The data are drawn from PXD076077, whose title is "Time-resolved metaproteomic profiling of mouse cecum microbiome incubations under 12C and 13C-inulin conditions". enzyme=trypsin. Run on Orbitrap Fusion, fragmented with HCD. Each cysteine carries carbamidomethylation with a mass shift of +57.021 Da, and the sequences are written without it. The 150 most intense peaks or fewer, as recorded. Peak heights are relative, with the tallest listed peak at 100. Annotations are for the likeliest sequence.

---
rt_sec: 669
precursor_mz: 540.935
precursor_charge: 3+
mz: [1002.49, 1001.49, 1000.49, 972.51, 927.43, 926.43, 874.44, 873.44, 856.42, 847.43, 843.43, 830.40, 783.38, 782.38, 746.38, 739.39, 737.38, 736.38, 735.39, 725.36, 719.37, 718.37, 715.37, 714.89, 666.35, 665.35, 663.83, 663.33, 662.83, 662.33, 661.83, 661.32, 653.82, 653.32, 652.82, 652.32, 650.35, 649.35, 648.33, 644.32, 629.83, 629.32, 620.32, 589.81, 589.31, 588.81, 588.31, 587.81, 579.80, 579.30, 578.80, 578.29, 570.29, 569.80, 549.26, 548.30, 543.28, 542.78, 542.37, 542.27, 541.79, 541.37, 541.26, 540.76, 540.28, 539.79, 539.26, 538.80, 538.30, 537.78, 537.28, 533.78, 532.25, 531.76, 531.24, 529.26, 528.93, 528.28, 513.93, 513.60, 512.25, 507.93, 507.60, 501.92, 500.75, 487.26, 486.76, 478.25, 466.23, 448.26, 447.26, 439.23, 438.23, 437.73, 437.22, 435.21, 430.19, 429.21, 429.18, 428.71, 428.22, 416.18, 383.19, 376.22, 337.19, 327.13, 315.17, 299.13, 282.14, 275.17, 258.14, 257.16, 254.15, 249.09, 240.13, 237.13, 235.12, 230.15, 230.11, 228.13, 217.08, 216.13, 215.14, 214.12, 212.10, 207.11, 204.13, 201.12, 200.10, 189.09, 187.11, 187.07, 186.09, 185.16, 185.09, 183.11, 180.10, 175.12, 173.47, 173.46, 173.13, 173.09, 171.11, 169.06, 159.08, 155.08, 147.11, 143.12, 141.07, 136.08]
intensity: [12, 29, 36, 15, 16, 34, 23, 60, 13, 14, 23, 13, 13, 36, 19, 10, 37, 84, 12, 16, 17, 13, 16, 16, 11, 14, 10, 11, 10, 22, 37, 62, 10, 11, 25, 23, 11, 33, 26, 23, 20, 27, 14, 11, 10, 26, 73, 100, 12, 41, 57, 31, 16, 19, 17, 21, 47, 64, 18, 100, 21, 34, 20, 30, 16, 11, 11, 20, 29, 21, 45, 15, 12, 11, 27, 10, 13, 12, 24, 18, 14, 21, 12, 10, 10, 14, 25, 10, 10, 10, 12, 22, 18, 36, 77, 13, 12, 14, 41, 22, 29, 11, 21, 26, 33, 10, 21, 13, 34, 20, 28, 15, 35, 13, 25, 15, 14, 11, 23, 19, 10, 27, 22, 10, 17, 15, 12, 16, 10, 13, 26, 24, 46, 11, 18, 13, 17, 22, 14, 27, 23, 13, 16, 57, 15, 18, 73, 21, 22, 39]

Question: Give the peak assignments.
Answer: 147.11 [y1], 275.17 [y2], 376.22 [y3], 447.26 [y4], 548.30 [y5], 649.35 [y6], 736.38 [y7], 873.44 [y8], 437.22 [y8++], 972.51 [y9], 486.76 [y9++], 537.28 [y10++], 587.81 [y11++], 661.32 [y12++], 746.38 [y14++], 187.07 [b2], 257.16 [y2-H2O], 258.14 [y2-NH3], 180.10 [y3-NH3++], 718.37 [y7-H2O], 856.42 [y8-NH3], 428.22 [y8-H2O++], 428.71 [y8-NH3++], 528.28 [y10-H2O++], 578.80 [y11-H2O++], 629.32 [y12-CH4SO++], 652.32 [y12-H2O++], 169.06 [b2-H2O], 282.14 [b3-H2O], 383.19 [b4-CH4SO], 429.18 [b4-H2O], 159.08 [a2], 143.12 [internal GL-CO], 155.08 [internal TA-H2O], 171.11 [internal GL], 173.09 [internal TA], 173.13 [internal TV-CO], 183.11 [internal TV-H2O], 189.09 [internal ST], 201.12 [internal TV], 212.10 [internal TQ-H2O], 230.11 [internal TQ], 237.13 [internal VH], 249.09 [internal M(+15.99)T], 439.23 [internal TTVH], 429.21 [y8-NH3++ isotope], 437.73 [y8++ isotope], 438.23 [y8++ 2nd isotope], 487.26 [y9++ isotope], 537.78 [y10++ isotope], 579.30 [y11-H2O++ isotope], 579.80 [y11-H2O++ 2nd isotope], 588.31 [y11++ isotope], 588.81 [y11++ 2nd isotope], 589.31 [y11++ 3rd isotope], 629.83 [y12-CH4SO++ isotope], 650.35 [y6 isotope], 652.82 [y12-H2O++ isotope], 653.32 [y12-H2O++ 2nd isotope], 653.82 [y12-H2O++ 3rd isotope], 661.83 [y12++ isotope], 662.33 [y12++ 2nd isotope], 662.83 [y12++ 3rd isotope], 737.38 [y7 isotope], 874.44 [y8 isotope]

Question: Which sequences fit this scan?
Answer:
  EGLM(+15.99)TTVHSTTATQK (prob. 0.99)

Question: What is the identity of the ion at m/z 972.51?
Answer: The peak at m/z 972.51 comes from y9, that is, the last 9 residues (VHSTTATQK), charge 1+.